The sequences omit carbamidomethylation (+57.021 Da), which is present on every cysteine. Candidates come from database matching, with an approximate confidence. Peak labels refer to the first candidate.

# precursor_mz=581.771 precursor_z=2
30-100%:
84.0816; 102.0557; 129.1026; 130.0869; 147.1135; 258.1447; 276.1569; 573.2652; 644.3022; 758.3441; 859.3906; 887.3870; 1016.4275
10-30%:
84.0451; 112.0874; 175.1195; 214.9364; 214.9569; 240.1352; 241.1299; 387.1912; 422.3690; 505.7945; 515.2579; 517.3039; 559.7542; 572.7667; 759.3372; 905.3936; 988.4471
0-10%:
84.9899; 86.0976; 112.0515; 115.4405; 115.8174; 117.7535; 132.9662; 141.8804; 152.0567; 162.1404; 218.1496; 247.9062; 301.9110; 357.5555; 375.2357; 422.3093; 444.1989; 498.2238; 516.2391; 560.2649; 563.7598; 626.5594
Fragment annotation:
- y1, 147.1135
- b7, 887.3870
- y1-H2O, 129.1026
- imm(K-NH3), 84.0816
- y2-H2O, 258.1447
- imm(E), 102.0557
- y1-NH3, 130.0869
- b8, 1016.4275
- y2, 276.1569
- b5, 644.3022
- b6, 758.3441
- p-NH3++, 573.2652
- a7, 859.3906
- p-H2O++, 572.7667
- imm(E-H2O), 84.0451
- b4, 515.2579
- y3-H2O, 387.1912
- b2-NH3, 241.1299
- imm(R-NH3), 112.0874
- y7, 905.3936
- b7++, 444.1989
Candidate: TREQENEEK
Confidence in the match: very strong
Could also be: none found
Mods: none
Elemental formula: C45H75N15O21
Calculated monoisotopic mass: 1161.5262 Da
Matched intensity: 76%
Backbone bonds with an ion: 6 of 8
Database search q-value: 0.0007
Protein: Protein phosphatase 1 regulatory subunit 12A (PPP1R12A, O14974)
Location: 719-727
Taxon: Homo sapiens
Order not fixed by the main ion series: T1-R2, E3-Q4

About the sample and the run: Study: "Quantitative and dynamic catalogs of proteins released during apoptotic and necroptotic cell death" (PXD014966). Organism(s): Homo sapiens. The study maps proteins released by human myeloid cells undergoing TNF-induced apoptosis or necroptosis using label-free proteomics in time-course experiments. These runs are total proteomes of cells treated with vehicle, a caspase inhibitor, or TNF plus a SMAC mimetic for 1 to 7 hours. Recorded for this sample: time: 7 h; method: label-free. Digestion enzyme: trypsin. The method of fragmentation was HCD.